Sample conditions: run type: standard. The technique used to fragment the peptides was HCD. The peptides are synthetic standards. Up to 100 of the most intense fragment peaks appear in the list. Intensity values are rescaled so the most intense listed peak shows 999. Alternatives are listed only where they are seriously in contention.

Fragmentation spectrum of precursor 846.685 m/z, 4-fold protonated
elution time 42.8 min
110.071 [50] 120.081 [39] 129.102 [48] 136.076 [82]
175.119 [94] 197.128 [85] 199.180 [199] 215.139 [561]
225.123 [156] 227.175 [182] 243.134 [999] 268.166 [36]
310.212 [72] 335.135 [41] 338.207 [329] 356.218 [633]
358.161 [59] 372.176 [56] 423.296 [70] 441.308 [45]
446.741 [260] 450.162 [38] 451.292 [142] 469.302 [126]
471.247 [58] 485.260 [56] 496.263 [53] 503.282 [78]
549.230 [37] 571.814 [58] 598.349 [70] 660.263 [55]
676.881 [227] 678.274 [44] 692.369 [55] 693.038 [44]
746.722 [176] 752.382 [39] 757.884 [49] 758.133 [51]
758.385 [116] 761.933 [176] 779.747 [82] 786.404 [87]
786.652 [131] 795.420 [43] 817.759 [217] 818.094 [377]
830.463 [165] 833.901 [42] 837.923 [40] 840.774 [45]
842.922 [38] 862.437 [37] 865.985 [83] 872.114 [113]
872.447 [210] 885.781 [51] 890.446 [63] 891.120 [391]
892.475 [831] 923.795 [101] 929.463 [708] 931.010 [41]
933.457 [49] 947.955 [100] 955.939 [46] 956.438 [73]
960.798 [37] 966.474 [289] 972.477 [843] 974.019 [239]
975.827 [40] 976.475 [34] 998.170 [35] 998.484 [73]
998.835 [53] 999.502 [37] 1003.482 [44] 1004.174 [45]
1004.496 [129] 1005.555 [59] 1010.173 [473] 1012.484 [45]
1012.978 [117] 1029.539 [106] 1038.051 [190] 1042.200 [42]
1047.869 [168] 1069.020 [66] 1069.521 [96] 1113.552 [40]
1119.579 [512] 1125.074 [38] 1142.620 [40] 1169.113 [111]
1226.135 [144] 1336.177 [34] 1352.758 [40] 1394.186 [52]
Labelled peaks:
y1: 175.12
y4: 496.26
y7: 795.42
y8: 892.48
y8(2+): 446.74
y9: 1005.56
y9(2+): 503.28
y10: 1142.62
y10(2+): 571.81
y12: 1352.76
y12(2+): 676.88
y14(2+): 761.93
y15(2+): 830.46
y16(2+): 865.99
y18(2+): 974.02
y19(2+): 1038.05
y19(3+): 692.37
y20(2+): 1119.58
y20(3+): 746.72
y21(2+): 1169.11
y21(3+): 779.75
y22(2+): 1226.14
y22(3+): 817.76
y23(3+): 872.11
y24(2+): 1336.18
y24(3+): 891.12
y25(3+): 929.46
y26(3+): 972.48
y27(3+): 1010.17
y27(4+): 757.88
y28(3+): 1047.87
b2: 243.13
b3: 356.22
b4: 469.30
b5: 598.35
b8: 933.46
y19-17(2+): 1029.54
b2-18: 225.12
b3-18: 338.21
b4-18: 451.29
b7-18: 752.38
a2: 215.14
a4: 441.31
internal LL-28: 199.18
internal LL: 227.18
internal GLP: 268.17
internal GYN: 335.14
internal LED: 358.16
internal DGYN: 450.16
internal LLED: 471.25
H immonium: 110.07
Y immonium: 136.08
y27(4+) M+1: 758.13
y27(4+) M+2: 758.39
y22(3+) M+1: 818.09
y23(3+) M+1: 872.45
Match: ELLLEDGYNVYQSEAHGLPLHLPGNKSPHR (confidence 0.99)
Mods: none | Cleavages seen: 21 of 29 | Measured neutral mass: 3382.711 Da